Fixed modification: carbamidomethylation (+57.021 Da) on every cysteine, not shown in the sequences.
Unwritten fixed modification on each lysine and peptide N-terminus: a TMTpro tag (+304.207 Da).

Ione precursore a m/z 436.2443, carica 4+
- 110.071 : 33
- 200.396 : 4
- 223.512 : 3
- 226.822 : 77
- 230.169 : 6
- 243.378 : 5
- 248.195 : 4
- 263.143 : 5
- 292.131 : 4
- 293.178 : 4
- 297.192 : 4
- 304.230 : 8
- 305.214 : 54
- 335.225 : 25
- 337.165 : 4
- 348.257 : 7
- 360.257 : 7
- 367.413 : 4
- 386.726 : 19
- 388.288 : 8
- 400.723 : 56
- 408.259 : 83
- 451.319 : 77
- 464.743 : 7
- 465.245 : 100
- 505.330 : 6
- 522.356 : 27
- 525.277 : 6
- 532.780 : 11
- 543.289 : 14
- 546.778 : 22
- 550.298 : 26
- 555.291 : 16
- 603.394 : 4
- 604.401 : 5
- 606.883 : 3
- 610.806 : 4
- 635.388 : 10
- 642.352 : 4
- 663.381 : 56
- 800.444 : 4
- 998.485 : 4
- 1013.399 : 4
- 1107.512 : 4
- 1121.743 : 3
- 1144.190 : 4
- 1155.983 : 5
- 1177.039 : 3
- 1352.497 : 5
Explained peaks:
ion	m/z
immonium H	110.071
internal-YQ	292.131
whole tag	305.214
b(4)²⁺	400.723
a(1)	408.259
y(1)	451.319
b(5)²⁺	465.245
y(2)-NH3	505.330
y(2)	522.356
b(6)²⁺	546.778
b(2)	550.298
b(7)²⁺	610.806
a(3)	635.388
b(3)	663.381
b(4)	800.444
Peptide matches:
- MNIHEYQAK 50%
- MNLHEYQAK 50%
Mass alone cannot separate the I and L versions.
Measured neutral mass: 1740.948 Da

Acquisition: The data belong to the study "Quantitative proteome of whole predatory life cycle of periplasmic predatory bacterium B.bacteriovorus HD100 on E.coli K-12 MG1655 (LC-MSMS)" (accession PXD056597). This sample is of Bdellovibrio bacteriovorus HD100 origin. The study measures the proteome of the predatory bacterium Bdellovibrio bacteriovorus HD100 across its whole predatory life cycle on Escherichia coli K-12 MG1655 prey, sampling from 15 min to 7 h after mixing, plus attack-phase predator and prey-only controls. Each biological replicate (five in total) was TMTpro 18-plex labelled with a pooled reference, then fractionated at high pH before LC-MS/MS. Recorded for this sample: strain: HD100 and K-12 MG1655; material: cell pellet; genotype: wild type; medium: Ca/HEPES buffer. Digestion: trypsin. Run on Orbitrap Fusion Lumos.